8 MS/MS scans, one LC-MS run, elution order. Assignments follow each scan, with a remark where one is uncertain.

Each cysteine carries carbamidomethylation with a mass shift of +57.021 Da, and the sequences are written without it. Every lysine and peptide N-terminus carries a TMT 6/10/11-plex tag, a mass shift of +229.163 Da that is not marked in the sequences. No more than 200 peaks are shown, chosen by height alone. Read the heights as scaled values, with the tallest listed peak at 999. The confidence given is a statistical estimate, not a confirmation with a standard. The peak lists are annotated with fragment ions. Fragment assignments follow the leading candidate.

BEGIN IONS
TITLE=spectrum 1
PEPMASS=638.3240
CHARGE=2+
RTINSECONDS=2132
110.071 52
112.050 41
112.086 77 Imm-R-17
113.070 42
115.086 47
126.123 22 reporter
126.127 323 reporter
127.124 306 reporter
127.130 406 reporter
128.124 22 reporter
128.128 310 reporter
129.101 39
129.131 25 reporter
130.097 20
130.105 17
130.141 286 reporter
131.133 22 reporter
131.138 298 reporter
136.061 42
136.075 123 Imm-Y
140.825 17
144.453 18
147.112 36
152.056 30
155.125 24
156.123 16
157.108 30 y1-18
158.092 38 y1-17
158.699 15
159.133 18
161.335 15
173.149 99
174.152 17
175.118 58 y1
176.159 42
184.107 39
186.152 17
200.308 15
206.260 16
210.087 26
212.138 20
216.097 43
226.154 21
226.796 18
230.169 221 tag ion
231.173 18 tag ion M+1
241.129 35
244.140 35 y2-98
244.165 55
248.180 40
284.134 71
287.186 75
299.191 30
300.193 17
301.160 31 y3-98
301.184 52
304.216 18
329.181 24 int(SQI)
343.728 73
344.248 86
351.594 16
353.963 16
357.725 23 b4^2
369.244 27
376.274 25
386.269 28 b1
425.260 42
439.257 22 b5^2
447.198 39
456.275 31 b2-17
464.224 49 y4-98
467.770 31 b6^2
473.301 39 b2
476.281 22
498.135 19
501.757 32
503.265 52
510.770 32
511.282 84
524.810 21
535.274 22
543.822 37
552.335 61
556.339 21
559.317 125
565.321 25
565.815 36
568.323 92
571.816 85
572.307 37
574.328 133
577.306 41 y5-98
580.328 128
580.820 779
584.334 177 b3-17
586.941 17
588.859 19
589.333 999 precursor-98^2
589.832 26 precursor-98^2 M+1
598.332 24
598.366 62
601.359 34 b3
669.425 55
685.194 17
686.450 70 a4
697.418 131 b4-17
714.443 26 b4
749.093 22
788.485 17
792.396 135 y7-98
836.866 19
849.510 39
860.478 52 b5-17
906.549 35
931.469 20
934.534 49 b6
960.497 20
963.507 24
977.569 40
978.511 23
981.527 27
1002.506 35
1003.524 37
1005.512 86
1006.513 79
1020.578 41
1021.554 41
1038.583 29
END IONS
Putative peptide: RSQIYGS[Phospho]R (high, 99%)
Precursor mass error: -0.1 ppm | Cleavages seen: 7 of 7 | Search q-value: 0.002 | Residues whose order the peaks leave open: none

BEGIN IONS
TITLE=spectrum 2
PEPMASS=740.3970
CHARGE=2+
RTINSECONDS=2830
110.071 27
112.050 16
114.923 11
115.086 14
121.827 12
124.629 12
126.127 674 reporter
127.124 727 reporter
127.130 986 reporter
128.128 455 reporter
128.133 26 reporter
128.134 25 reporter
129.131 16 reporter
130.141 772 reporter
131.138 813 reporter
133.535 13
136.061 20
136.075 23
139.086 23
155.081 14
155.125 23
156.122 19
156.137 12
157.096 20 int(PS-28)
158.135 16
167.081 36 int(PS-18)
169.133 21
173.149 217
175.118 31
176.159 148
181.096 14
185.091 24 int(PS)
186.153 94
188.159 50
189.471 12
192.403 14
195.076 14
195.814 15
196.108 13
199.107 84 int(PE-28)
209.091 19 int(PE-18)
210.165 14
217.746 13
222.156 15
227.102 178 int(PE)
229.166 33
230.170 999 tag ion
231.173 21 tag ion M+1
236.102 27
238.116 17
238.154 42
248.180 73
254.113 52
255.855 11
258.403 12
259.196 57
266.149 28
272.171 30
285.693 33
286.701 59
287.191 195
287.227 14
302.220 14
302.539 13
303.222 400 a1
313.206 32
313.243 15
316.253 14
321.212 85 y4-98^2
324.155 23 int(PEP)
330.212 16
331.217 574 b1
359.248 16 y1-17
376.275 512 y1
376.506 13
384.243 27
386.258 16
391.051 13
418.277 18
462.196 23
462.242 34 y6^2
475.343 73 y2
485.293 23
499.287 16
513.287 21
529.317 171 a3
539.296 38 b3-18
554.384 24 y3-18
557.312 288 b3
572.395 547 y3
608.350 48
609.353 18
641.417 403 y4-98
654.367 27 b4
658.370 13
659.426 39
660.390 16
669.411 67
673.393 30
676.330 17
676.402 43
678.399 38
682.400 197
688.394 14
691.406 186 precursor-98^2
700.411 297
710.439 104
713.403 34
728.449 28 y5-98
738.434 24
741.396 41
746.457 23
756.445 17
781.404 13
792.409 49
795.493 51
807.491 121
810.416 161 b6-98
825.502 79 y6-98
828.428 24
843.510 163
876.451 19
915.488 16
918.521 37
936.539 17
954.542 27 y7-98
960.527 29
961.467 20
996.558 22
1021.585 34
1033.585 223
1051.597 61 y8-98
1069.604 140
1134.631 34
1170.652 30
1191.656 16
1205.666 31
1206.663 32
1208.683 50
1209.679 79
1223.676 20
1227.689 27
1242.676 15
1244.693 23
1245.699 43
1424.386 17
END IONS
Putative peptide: TPEPSS[Phospho]PVK (fairly high, 85%); TPEPS[Phospho]SPVK (very low, 10%)
Precursor mass error: +0.5 ppm | Cleavages seen: 6 of 8 | Residues whose order the peaks leave open: P2-E3, S5-S6

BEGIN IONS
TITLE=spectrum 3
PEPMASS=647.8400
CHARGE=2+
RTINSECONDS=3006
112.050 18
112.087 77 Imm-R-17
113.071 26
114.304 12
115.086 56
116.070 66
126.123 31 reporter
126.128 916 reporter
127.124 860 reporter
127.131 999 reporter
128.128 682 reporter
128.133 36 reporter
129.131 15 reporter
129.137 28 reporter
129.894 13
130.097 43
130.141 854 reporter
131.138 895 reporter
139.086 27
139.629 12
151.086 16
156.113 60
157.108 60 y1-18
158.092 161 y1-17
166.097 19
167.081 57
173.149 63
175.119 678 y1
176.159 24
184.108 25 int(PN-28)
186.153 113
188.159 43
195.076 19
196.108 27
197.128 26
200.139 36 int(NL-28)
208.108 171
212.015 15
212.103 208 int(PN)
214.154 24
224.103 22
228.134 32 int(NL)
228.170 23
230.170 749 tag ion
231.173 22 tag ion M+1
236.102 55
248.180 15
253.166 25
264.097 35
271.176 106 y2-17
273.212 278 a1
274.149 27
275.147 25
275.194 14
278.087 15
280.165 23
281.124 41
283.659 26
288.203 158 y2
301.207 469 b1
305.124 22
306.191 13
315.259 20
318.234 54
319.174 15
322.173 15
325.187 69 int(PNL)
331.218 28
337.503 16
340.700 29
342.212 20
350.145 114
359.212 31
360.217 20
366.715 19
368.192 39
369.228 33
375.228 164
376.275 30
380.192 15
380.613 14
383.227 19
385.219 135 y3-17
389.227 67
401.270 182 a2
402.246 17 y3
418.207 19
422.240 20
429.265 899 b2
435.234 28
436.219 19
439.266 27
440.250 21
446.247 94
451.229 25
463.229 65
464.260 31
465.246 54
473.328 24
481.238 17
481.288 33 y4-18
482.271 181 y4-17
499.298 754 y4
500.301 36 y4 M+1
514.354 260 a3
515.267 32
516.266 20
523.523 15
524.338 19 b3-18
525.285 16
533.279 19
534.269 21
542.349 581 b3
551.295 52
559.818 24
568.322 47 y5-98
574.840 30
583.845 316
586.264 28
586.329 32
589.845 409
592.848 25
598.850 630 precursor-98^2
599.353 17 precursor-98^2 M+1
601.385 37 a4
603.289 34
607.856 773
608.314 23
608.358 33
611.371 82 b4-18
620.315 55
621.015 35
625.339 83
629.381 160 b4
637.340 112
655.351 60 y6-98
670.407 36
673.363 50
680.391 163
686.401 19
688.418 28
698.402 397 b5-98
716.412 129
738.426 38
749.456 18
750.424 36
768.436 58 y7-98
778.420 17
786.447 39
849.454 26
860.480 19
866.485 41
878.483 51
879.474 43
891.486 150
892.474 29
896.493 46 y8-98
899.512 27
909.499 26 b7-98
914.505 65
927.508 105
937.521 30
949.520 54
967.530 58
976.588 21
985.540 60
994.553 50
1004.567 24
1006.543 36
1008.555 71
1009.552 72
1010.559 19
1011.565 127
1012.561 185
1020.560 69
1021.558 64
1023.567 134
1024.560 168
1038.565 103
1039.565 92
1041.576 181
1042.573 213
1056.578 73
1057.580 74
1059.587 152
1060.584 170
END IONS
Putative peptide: AQISS[Phospho]PNLR (high, 98%)
Precursor mass error: +0.7 ppm | Cleavages seen: 8 of 8 | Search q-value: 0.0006 | Residues whose order the peaks leave open: none

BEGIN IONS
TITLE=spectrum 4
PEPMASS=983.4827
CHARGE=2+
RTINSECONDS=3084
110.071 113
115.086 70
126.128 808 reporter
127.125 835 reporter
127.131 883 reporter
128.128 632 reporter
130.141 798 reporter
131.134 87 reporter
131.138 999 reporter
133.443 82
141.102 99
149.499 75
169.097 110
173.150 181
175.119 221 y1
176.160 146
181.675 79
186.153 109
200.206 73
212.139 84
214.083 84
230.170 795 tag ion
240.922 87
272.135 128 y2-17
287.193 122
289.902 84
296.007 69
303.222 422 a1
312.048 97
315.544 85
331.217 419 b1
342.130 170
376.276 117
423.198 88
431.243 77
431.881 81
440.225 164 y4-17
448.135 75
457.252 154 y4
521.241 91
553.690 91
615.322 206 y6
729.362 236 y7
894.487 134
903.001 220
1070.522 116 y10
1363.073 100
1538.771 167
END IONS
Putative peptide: TPS[Phospho]TVTLNNNSAPANR (very low, 30%); TPST[Phospho]VTLNNNSAPANR (very low, 30%); TPSTVT[Phospho]LNNNSAPANR (very low, 25%)

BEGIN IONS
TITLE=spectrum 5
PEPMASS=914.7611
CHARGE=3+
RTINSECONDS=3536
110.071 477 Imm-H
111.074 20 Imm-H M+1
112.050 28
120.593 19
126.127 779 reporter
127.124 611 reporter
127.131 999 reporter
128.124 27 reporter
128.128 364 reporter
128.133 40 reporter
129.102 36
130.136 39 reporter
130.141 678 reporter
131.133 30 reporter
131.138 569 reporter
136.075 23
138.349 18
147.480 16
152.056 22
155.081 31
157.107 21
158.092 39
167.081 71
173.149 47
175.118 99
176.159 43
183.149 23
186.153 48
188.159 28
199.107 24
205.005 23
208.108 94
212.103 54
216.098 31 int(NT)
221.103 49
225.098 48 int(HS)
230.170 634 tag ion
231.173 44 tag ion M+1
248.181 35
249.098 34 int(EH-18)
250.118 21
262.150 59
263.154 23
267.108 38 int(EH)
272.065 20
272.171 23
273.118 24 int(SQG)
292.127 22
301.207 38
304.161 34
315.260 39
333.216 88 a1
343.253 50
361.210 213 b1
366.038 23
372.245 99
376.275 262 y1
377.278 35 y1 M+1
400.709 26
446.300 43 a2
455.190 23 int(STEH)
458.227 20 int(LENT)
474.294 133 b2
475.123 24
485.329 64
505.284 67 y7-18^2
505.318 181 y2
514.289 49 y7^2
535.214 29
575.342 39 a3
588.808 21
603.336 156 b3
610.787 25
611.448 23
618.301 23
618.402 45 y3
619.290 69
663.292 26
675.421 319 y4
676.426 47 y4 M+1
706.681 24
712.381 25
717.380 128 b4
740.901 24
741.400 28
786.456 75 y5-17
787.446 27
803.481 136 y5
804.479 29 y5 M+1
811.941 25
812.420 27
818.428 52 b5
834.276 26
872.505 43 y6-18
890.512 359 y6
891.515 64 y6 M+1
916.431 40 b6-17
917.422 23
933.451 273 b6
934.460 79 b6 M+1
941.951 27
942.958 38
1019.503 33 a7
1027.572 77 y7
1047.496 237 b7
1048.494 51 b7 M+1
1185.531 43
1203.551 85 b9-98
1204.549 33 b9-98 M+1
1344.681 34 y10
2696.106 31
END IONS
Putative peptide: MLENTDNSS[Phospho]PSTEHSQGLEK (medium, 70%); MLENTDNS[Phospho]SPSTEHSQGLEK (very low, 15%); MLENTDNSSPS[Phospho]TEHSQGLEK (very low, 5%)

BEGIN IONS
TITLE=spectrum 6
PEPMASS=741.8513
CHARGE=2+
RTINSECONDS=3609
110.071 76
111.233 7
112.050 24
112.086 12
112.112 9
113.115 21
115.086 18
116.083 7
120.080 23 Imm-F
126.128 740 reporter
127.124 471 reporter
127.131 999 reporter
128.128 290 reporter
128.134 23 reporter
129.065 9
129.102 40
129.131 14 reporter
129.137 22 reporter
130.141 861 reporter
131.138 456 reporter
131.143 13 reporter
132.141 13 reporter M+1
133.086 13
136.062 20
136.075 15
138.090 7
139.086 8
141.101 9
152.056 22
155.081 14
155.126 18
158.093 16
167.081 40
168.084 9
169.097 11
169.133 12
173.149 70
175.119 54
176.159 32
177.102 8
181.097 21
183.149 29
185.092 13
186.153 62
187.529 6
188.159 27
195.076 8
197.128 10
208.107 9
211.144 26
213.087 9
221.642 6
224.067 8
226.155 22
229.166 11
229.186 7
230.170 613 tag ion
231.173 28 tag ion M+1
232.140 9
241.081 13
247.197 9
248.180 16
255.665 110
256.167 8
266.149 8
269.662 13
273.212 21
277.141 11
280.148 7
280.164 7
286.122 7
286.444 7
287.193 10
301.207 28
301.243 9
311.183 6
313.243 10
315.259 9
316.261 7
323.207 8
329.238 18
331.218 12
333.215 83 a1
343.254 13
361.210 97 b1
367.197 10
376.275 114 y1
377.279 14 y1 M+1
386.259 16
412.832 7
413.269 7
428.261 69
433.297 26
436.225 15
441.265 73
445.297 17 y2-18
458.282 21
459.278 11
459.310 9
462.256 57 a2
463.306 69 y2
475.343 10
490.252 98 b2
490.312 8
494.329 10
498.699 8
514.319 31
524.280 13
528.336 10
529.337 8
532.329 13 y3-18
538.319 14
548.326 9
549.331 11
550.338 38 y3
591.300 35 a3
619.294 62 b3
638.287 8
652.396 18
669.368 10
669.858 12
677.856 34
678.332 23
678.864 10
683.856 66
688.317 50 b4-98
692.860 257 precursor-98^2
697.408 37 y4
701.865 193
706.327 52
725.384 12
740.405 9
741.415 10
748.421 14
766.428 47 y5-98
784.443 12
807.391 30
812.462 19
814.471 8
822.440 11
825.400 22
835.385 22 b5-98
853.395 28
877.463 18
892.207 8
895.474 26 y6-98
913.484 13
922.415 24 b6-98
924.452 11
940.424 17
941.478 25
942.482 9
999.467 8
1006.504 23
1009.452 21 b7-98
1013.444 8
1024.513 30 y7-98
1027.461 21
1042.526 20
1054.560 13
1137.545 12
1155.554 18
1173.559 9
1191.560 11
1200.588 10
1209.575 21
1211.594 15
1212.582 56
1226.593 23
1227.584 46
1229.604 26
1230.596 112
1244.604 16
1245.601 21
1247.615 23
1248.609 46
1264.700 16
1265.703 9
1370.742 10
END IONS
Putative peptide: MEES[Phospho]FSSK (fairly high, 85%); MEESFS[Phospho]SK (very low, 10%)
Precursor mass error: +0.1 ppm | Cleavages seen: 7 of 7 | Residues whose order the peaks leave open: none

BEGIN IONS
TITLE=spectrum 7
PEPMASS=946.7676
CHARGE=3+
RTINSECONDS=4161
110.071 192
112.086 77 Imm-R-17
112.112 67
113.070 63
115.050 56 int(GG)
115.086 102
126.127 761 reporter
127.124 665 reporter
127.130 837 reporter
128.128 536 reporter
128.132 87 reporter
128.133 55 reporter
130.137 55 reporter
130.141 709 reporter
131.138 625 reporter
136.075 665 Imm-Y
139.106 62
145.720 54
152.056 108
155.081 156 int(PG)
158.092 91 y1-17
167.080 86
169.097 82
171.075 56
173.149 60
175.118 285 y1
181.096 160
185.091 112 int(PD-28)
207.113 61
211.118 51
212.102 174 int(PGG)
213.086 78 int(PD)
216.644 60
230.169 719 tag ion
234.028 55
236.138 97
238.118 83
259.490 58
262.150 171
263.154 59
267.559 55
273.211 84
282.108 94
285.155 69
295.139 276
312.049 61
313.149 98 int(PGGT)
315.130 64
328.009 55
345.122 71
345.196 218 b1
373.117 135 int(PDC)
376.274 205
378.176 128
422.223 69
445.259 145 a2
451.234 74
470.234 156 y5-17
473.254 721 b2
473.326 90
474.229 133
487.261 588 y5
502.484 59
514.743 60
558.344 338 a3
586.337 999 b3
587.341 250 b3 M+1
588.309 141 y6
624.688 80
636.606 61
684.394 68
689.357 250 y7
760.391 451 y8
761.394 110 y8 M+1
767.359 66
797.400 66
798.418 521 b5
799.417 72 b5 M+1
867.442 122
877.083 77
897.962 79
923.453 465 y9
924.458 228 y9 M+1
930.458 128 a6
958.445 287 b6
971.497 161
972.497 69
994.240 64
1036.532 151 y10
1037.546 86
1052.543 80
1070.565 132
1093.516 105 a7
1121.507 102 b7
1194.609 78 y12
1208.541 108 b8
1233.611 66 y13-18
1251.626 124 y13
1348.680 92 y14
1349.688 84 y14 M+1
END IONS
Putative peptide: DQLPDCYSTT[Phospho]PGGTLYATTPGGTR (medium, 80%); DQLPDCYST[Phospho]TPGGTLYATTPGGTR (very low, 15%)

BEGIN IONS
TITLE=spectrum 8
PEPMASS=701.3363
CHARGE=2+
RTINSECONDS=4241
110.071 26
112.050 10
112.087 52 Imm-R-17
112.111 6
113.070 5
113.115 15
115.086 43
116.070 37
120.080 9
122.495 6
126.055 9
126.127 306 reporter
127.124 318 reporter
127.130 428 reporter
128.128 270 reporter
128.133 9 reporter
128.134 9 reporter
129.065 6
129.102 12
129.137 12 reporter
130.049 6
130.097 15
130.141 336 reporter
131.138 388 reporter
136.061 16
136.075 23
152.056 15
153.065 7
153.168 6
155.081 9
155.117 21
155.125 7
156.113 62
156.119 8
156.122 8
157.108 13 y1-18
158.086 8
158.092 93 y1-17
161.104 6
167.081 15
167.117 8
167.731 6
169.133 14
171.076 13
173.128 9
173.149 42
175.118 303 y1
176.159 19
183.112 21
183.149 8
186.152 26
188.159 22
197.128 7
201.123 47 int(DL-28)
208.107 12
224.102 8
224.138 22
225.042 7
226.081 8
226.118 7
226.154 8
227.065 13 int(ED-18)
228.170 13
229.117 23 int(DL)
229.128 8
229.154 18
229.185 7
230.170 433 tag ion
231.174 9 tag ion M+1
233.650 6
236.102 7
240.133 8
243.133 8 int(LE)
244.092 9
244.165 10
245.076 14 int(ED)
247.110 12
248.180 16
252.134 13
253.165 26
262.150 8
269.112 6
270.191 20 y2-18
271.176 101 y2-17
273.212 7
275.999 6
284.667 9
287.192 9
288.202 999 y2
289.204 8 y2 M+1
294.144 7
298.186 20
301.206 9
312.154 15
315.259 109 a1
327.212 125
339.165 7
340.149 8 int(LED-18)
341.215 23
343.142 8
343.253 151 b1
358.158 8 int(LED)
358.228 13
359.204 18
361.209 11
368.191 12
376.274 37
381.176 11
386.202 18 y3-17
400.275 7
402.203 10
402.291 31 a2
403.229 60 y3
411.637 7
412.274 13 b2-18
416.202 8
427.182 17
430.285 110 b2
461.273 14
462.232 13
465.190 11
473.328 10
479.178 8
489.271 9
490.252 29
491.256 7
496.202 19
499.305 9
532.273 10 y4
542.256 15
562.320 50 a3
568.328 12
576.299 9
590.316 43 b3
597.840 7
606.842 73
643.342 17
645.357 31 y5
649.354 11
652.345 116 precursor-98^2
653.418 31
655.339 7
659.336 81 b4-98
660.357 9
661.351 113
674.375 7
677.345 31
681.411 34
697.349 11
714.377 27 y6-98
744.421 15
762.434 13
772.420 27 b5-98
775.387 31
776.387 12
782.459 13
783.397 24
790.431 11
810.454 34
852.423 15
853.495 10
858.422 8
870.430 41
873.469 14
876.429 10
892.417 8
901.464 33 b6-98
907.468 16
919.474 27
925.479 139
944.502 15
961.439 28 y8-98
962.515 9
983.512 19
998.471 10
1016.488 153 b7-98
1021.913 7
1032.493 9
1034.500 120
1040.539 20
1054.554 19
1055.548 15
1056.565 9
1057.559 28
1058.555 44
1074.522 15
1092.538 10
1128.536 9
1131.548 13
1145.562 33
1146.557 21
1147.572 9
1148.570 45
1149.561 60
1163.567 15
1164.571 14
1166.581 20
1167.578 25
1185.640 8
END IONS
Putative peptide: LSCS[Phospho]LEDLR (high, 99%)
Precursor mass error: +0.5 ppm | Cleavages seen: 8 of 8 | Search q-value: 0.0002 | Residues whose order the peaks leave open: none

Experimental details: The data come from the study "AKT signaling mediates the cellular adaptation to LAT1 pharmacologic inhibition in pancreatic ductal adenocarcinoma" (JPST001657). Origin (species): Homo sapiens. Proteins were cut into peptides with trypsin. Measured on Q Exactive.